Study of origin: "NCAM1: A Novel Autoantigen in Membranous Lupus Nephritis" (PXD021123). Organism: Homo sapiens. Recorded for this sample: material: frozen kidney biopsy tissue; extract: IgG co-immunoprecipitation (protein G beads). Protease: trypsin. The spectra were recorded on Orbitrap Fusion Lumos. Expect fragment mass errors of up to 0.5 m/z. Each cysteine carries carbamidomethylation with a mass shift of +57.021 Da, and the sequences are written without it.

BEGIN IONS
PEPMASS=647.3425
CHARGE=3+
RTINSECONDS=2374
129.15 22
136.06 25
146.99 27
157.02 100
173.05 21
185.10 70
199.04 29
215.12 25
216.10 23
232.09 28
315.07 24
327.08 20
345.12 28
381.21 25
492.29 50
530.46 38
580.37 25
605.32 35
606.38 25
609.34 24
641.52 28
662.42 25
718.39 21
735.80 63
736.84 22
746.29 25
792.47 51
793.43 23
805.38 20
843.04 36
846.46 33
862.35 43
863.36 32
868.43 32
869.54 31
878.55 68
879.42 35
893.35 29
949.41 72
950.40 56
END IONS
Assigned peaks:
  146.99 y1 +K
  580.37 y5
  862.35 b19(2+)
  129.15 y1-H2O
  805.38 y8-H2O
  199.04 b2-NH3
  641.52 precursor-H2O(3+)
Candidate peptides:
  KSCGSKVAGGAGGGVSKPHAK, probability 90%
Elemental formula: C80H138N28O26S
Calculated monoisotopic mass: 1939.0058 Da
Error: -0.1 ppm
Measured neutral mass: 1939.006 Da